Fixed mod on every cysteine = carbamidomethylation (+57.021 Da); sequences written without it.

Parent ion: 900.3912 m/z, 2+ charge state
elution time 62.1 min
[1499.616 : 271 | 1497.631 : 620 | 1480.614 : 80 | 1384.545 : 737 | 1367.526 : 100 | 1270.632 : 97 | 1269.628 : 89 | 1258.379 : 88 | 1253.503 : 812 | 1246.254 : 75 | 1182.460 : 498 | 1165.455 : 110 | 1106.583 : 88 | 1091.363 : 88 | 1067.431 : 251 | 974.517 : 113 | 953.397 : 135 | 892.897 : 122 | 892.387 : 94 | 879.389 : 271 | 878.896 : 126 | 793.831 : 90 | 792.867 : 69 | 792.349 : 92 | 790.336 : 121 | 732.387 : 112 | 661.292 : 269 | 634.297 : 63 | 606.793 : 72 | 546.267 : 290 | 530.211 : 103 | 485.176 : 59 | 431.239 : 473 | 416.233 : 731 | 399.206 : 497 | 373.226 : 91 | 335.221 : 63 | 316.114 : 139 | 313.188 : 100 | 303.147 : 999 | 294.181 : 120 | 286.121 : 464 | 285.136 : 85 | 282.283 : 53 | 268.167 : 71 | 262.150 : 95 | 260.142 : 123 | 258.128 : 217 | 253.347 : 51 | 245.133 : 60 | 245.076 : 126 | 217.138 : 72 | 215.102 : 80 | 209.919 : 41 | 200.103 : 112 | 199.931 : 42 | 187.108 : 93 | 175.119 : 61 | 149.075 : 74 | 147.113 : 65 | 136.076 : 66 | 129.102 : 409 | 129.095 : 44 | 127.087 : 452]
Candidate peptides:
1. [Carbamyl]-MKLMADNYEDDHFK	0.99
Chemical formula: C77H114N20O26S2; Calculated mass: 1798.7655 Da; Error: +1.3 ppm; Share of listed intensity explained: 66%; Protein: ELKS/Rab6-interacting/CAST family member 1 (ERC1, Q8IUD2); Protein's organism: Homo sapiens
Fragment ions: {"b2": 303.147, "y10": 1253.503, "y11": 1384.545, "b3": 416.233, "y12": 1497.631, "y9": 1182.460, "b3-NH3": 399.206, "y3": 431.239, "b2-NH3": 286.121, "y1-H2O": 129.102, "y4": 546.267, "y5": 661.292, "y8": 1067.431, "y7": 953.397, "ED internal": 245.076, "y6": 790.336, "y2": 294.181, "y11-NH3": 1367.526, "KLM internal": 373.226, "b2-H2O": 285.136, "y12-NH3": 1480.614, "LM-CO internal": 217.138, "Y immonium": 136.076, "y1": 147.113, "LM internal": 245.133}

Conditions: Derived from Homo sapiens. Proteins were proteolysed with trypsin. Acquired with HCD fragmentation.